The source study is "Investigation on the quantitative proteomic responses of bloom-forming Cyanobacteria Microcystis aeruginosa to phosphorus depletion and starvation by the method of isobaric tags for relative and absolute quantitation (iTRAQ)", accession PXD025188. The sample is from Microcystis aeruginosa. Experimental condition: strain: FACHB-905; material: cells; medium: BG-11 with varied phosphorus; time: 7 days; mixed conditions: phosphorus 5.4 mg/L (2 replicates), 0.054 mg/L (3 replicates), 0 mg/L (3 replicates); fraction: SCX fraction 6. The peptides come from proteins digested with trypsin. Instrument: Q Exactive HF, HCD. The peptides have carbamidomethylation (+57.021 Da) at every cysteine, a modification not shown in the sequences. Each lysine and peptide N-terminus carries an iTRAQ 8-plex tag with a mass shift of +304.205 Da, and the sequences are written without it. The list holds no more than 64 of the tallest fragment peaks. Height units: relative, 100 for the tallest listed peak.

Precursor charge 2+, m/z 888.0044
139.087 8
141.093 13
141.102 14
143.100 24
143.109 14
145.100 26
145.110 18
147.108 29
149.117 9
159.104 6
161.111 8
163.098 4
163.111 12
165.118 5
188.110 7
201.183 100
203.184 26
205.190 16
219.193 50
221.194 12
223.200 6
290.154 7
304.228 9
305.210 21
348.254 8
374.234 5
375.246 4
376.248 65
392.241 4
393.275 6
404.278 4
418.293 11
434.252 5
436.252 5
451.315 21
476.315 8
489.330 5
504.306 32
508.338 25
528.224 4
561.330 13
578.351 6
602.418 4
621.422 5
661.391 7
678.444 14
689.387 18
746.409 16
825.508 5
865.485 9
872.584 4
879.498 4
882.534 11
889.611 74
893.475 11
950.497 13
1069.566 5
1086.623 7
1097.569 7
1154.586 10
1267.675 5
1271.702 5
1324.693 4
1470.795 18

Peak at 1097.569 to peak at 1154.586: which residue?
Between the peaks lies a gap of 57.017, matching glycine (G), for which the residue mass is 57.021.

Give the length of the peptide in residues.
Residues: 12.

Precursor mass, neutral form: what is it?
1773.994 Da, where the mass equals 2 times (m/z − 1.00728).

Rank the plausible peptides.
AQGQGFGFGLGK [0.99]

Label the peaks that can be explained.
y1 +K: 451.315
y2 +G: 508.338
y3 +L: 621.422
y4 +G: 678.444
y5 +F: 825.508
y6 +G: 882.534
y8 +GF: 1086.623
y10 +GQ: 1271.702
b1 +A: 376.248
b2 +Q: 504.306
b3 +G: 561.330
b4 +Q: 689.387
b5 +G: 746.409
b6 +F: 893.475
b7 +G: 950.497
b8 +F: 1097.569
b9 +G: 1154.586
b10 +L: 1267.675
b11 +G: 1324.693
a1: 348.254
a2: 476.315
a4: 661.391
a6: 865.485
a8: 1069.566
precursor-17^2+: 879.498
cleaved tag: 305.210

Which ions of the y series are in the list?
y1, y2, y3, y4, y5, y6, y8 and y10.